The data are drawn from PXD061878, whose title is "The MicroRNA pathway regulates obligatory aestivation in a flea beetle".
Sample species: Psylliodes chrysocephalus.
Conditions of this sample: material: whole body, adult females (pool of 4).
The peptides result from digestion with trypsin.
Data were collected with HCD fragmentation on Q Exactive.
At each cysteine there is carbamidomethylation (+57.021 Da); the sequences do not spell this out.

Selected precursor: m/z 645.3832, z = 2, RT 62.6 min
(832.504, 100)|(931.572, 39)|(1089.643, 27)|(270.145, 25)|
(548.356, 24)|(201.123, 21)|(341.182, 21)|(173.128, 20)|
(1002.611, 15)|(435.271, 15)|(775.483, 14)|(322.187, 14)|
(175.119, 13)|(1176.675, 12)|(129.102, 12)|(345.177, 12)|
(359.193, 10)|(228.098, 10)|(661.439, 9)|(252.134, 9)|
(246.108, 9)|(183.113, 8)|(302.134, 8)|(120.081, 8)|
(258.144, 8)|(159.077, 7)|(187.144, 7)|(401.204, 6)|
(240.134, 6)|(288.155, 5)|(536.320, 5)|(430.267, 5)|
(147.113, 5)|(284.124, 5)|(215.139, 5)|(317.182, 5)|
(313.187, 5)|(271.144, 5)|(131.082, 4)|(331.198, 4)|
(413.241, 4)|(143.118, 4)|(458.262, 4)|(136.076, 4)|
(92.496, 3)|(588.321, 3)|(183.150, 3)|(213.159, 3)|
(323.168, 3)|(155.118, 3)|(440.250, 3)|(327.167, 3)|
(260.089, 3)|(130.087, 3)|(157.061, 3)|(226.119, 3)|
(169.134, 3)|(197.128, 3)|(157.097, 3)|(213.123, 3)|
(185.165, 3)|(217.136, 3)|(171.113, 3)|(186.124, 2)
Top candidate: LSSAVGNILLFR
Assignment confidence: 0.99
Lower-ranked matches: none found
Modifications: none
Formula: C59H100N16O16
Calculated monoisotopic mass: 1288.7503 Da
Error: +1.2 ppm
Intensity explained: 81%
Backbone bonds with an ion: 11 of 11
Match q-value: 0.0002
Residues the ladder does not order: none
Explained peaks: y7 = 832.504 | y8 = 931.572 | y10 = 1089.643 | b3-H2O = 270.145 | y4 = 548.356 | b2 = 201.123 | b4-H2O = 341.182 | a2 = 173.128 | y9 = 1002.611 | y3 = 435.271 | y6 = 775.483 | y2 = 322.187 | y1 = 175.119 | y11 = 1176.675 | internal-VG-CO = 129.102 | internal-SSAV = 345.177 | b4 = 359.193 | internal-SSA-H2O = 228.098 | y5 = 661.439 | internal-SSA = 246.108 | b2-H2O = 183.113 | imm(F) = 120.081 | internal-SAV = 258.144 | internal-SA = 159.077 | internal-SAV-H2O = 240.134 | b3 = 288.155 | y10-H2O^2 = 536.320 | a5 = 430.267 | internal-SA-CO = 131.082 | a4 = 331.198 | internal-AV-CO = 143.118 | b5 = 458.262 | b5-H2O = 440.250 | internal-VG = 157.097 | internal-AV = 171.113